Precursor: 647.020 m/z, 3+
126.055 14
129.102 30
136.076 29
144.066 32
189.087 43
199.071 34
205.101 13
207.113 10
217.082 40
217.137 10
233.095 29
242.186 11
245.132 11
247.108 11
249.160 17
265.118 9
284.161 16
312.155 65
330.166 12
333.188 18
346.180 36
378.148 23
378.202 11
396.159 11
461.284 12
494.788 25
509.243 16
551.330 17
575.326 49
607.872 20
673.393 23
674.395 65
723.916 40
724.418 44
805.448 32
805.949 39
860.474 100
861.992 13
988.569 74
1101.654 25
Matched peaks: 136.08 imm(Y) | 189.09 a2 | 199.07 b2-H2O | 205.10 int(TM-CO) | 217.08 b2 | 217.14 int(ML-CO) | 233.10 int(TM) | 242.19 int(IK) | 245.13 int(ML) | 247.11 int(YT-H2O) | 265.12 int(YT) | 312.16 b3-H2O | 330.17 b3 | 333.19 y3 | 346.18 int(TML) | 378.15 int(YTM-H2O) | 378.20 int(TLY) | 396.16 int(YTM) | 461.28 y4 | 494.79 y8 2+ | 509.24 int(LYTM) | 551.33 y9 2+ | 575.33 y5 | 607.87 y10 2+ | 673.39 y11 2+ | 674.40 y6 | 723.92 y12 2+ | 724.42 y12 2+ iso1 | 805.45 y13 2+ | 805.95 y13 2+ iso1 | 860.47 y7 | 861.99 y14 2+ | 988.57 y8 | 1101.65 y9
Possible identities: {"DTLYTMLIKWVNKTGR": "99%"}
Modifications: none | Elemental formula: C88H143N23O24S | Explained intensity: 89% | Protein match: Tumor necrosis factor receptor superfamily member 10B (TNFRSF10B, O14763) | Position in protein: 380-395 | Organism: Homo sapiens | Observed mass: 1938.038 Da | Order taken from the database: D1-T2, T14-R16

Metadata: Sample: Homo sapiens. Proteins were proteolysed with trypsin. Fragmentation mode: HCD.